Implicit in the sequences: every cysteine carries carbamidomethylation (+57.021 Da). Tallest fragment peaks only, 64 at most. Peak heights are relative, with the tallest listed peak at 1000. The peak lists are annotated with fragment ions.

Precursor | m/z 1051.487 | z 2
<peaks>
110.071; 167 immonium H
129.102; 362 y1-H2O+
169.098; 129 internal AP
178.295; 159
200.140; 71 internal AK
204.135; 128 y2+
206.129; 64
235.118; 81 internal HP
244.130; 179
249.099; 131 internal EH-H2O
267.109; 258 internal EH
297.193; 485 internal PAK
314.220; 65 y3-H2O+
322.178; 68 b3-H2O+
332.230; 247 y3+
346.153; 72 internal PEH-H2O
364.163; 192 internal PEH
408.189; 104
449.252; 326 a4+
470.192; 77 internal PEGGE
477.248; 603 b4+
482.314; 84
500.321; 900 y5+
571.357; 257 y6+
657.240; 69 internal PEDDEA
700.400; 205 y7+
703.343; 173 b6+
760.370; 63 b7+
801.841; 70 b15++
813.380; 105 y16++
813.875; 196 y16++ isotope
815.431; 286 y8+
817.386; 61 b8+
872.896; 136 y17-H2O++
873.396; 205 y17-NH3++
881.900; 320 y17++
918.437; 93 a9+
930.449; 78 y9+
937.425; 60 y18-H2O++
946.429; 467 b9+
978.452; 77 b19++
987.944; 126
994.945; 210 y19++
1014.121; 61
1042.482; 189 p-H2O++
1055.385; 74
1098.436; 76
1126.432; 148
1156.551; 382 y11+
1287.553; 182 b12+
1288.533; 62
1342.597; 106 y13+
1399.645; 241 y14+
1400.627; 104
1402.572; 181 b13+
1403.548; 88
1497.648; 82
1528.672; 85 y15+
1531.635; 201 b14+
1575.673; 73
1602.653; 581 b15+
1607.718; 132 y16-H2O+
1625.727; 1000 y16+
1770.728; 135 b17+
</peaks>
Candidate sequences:
  LPEHPEGGEPEDDEAPAKGK (0.99)
Molecular formula: C89H136N24O35; Calculated monoisotopic mass: 2100.9600 Da; Share of listed intensity explained: 88%; Backbone bonds with an ion: 16 of 19; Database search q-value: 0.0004

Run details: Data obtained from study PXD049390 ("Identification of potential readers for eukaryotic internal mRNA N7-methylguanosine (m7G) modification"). Origin (species): Homo sapiens. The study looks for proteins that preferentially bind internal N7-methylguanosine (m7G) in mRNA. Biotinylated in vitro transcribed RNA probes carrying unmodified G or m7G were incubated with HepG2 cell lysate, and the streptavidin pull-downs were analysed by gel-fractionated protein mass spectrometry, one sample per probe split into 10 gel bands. Experimental condition: strain: HepG2; material: cell lysate; extract: biotinylated RNA probe streptavidin pull-down; fraction: gel band 05. Proteins were digested with trypsin. Recorded on Orbitrap Fusion Lumos.